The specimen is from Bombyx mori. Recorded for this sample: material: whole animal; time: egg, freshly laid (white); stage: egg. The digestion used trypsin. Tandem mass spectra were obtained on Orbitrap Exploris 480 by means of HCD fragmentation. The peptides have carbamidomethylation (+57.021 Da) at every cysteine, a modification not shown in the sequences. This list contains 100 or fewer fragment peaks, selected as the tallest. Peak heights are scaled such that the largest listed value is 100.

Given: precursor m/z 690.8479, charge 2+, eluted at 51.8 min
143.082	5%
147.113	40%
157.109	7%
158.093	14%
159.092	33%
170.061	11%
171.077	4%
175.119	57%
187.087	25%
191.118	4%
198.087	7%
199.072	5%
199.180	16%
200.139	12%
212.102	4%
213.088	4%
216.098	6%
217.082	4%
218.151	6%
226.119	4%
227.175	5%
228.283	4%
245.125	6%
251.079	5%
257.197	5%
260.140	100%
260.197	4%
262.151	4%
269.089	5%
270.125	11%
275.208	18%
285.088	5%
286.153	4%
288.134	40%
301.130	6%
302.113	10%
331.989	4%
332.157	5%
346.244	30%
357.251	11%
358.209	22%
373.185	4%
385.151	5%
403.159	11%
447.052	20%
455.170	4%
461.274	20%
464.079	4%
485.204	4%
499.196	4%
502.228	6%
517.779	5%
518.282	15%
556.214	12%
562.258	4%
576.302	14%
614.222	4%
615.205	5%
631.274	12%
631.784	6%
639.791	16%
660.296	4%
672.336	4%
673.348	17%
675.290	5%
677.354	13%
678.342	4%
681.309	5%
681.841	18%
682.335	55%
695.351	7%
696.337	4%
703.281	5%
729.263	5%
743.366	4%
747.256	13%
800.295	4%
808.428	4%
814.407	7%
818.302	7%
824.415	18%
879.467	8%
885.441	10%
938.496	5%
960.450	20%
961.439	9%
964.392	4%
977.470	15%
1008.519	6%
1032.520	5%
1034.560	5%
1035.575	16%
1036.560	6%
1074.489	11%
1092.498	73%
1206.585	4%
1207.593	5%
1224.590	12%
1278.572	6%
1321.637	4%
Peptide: RSEEALGAAFSSR
Confidence: 99%
Lower-ranked matches: n/a
Modified residues: none | Precursor mass error: +1.4 ppm | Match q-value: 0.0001 | Protein match: Eukaryotic initiation factor 5C (778502, A0FDQ2) | Residues: 225-237 | Taxon: Bombyx mori | Measured neutral mass: 1379.681 Da
Identified fragments:
175.119,y1
262.151,y2
695.351,y7
808.428,y8
879.467,y9
1008.519,y10
1224.590,y12
373.185,b3
502.228,b4
743.366,b7
814.407,b8
885.441,b9
1032.520,b10
1206.585,b12
157.109,y1-H2O
158.093,y1-NH3
245.125,y2-NH3
332.157,y3-NH3
485.204,b4-NH3
681.841,p-H2O^2+
682.335,p-NH3^2+
1207.593,b12 M+1